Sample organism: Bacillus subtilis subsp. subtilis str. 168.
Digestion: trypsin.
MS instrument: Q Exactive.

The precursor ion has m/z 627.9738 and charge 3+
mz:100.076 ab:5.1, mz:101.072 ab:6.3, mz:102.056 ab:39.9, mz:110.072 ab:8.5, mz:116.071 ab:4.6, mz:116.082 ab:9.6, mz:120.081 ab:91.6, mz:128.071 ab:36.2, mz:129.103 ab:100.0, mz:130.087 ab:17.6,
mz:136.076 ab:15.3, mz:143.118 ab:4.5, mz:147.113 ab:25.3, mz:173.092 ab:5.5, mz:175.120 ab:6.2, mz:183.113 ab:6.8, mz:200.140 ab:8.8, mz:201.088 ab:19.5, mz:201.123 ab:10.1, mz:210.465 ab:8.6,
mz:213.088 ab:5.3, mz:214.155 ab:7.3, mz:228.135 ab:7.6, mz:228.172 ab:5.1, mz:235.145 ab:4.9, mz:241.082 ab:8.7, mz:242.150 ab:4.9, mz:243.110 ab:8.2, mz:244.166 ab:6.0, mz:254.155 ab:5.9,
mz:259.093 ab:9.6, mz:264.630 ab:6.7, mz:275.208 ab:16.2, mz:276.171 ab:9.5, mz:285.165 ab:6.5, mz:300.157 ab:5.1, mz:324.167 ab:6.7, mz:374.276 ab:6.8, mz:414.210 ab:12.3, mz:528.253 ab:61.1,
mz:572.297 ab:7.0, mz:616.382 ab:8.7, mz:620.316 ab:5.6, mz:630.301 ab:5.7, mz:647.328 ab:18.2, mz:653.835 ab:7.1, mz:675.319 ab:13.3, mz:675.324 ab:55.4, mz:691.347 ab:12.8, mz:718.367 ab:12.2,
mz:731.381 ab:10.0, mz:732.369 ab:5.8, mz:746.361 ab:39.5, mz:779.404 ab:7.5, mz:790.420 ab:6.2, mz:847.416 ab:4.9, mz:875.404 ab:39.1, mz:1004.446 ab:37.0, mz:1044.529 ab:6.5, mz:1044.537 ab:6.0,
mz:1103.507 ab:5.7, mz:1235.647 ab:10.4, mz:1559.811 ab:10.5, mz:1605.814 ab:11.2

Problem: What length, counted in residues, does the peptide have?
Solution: Residue count: 15.

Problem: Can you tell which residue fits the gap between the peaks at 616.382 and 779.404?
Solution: Taking the difference yields 163.022, in agreement with methionine (M) with dioxidation, residue mass 163.030.

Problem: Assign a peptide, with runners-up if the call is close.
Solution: RQENFAEEVM(+31.99)NQVKK
Chance of being right: 0.90
Other possibilities: none close

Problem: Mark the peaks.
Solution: 101.07 [Imm-Q] | 102.06 [Imm-E] | 120.08 [Imm-F] | 129.10 [y1-H2O] | 130.09 [y1-NH3] | 147.11 [y1] | 173.09 [AE-CO internal] | 200.14 [QV-CO internal] | 201.09 [AE internal] | 228.14 [QV internal] | 228.17 [VK internal] | 241.08 [EE-H2O internal] | 243.11 [NQ internal] | 259.09 [EE internal] | 264.63 [b4 2+] | 275.21 [y2] | 285.17 [b2] | 374.28 [y3] | 414.21 [b3] | 528.25 [b4] | 616.38 [y5] | 647.33 [a5] | 675.32 [b5] | 718.37 [a6] | 746.36 [b6] | 779.40 [y6] | 875.40 [b7] | 1004.45 [b8] | 1103.51 [b9]